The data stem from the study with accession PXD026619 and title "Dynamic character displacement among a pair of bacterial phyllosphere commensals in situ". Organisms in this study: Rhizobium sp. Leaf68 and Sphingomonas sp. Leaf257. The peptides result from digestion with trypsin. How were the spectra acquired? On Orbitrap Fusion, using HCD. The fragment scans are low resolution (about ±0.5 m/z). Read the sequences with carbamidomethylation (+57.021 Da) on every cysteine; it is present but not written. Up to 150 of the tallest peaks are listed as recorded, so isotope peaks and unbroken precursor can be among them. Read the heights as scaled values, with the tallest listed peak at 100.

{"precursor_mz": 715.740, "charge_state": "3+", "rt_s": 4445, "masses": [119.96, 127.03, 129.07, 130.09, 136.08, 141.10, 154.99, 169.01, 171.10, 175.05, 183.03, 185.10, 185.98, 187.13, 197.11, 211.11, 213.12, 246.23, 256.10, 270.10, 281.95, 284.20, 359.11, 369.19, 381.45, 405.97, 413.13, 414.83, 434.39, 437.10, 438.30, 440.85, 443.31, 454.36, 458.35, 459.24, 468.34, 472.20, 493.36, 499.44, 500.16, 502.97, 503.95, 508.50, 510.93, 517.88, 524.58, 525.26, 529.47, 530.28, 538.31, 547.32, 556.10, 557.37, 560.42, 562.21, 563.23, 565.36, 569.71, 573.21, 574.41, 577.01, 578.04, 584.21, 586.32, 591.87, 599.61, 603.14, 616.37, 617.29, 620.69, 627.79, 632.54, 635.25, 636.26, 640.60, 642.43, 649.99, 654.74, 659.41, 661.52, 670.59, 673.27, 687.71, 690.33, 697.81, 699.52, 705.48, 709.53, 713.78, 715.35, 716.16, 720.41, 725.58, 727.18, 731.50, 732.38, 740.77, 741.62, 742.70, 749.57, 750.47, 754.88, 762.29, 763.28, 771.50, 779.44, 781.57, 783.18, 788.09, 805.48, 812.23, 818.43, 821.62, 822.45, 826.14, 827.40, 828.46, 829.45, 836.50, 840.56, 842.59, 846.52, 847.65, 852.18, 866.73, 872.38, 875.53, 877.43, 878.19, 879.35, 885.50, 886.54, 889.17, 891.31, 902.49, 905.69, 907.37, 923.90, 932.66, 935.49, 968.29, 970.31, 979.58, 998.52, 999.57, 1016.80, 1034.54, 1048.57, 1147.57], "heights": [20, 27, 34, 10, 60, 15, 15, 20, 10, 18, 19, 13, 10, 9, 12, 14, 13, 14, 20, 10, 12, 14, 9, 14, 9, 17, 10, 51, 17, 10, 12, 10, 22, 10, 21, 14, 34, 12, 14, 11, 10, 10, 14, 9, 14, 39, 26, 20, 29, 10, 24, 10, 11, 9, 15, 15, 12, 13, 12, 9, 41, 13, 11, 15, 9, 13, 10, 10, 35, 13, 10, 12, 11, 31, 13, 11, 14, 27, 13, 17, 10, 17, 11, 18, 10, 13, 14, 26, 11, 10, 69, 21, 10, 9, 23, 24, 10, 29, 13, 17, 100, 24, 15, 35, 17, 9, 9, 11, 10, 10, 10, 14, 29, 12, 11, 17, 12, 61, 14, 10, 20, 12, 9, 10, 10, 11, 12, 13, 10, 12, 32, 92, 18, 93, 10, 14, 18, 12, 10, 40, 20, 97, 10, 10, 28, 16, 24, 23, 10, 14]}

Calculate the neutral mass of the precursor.
Subtract 1.00728 from the m/z and multiply the result by 3: 2144.198 Da.

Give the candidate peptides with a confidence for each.
1. LPASPDRPTIVIGPDSAALVR, very strong, 99%

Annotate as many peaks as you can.
175.05 y(1), 211.11 b(2), 414.83 y(8)^2, 458.35 y(4), 468.34 b(9)^2, 574.41 b(11)^2, 616.37 y(6), 617.29 y(6) M+1, 659.41 b(13)^2, 720.41 b(7)-17, 731.50 y(7), 732.38 y(7) M+1, 783.18 y(15)^2, 828.46 y(8), 829.45 y(8) M+1, 840.56 y(16)^2, 885.50 y(9), 886.54 y(9) M+1, 889.17 y(17)^2, 932.66 y(18)^2, 935.49 b(9), 968.29 y(19)^2, 998.52 y(10), 999.57 y(10) M+1, 1016.80 y(20)^2, 1048.57 b(10), 1147.57 b(11)

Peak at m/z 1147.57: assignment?
m/z 1147.57 is assigned as b(11), that is, the first 11 residues (LPASPDRPTIV), charge 1+.